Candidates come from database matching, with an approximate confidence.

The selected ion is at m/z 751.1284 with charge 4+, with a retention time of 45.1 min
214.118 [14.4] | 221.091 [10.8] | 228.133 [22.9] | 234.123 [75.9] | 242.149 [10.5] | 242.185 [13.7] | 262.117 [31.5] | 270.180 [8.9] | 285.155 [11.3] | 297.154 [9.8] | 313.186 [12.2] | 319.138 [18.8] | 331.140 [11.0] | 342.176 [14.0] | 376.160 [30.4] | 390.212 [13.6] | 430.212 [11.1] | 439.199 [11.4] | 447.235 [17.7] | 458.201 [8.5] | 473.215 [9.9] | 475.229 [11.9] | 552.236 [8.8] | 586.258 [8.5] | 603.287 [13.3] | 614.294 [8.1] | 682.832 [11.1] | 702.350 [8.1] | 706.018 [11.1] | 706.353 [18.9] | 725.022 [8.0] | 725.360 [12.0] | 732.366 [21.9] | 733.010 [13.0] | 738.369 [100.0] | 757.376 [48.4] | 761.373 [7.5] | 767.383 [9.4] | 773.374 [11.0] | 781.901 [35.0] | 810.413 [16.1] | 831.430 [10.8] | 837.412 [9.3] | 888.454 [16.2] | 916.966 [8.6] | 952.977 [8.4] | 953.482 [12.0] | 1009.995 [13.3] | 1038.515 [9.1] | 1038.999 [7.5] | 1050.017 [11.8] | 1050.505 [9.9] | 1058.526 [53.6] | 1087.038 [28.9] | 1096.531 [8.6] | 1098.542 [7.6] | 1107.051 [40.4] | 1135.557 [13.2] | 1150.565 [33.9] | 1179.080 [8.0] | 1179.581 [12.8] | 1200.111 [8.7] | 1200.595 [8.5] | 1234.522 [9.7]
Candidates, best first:
* [+57.0215]-GFGGVQVSPPNENVVVHNPSRPWWER (0.65)
* another sequence or form (0.35)
Ions assigned: 738.37 = y18^3, 234.12 = a2, 1058.53 = y17^2, 1107.05 = y18^2, 781.90 = y12^2, 1150.57 = y19^2, 262.12 = b2, 376.16 = b4, 228.13 = int. VQ, 732.37 = y11^2, 706.35 = y17^3 isotope, 319.14 = b3, 447.24 = a5, 888.45 = y14^2, 214.12 = int. NV, 342.18 = int. GGVQ, 1010.00 = y16^2, 603.29 = b6, 313.19 = int. NVV, 953.48 = y15^2 isotope, 475.23 = b5, 1050.02 = y17-17^2, 285.16 = int. GVQ, 682.83 = y10^2, 706.02 = y17^3, 773.37 = y5, 831.43 = y13^2, 473.22 = y3-17, 767.38 = y19^3, 552.24 = int. PPNEN, 1200.11 = y20^2, 1096.53 = y8-17, 586.26 = b6-17, 952.98 = y15^2, 702.35 = b7, 1098.54 = y18-17^2

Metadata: Experimental condition: material: liver. Peptides were produced with trypsin as the protease. Fragmentation: HCD.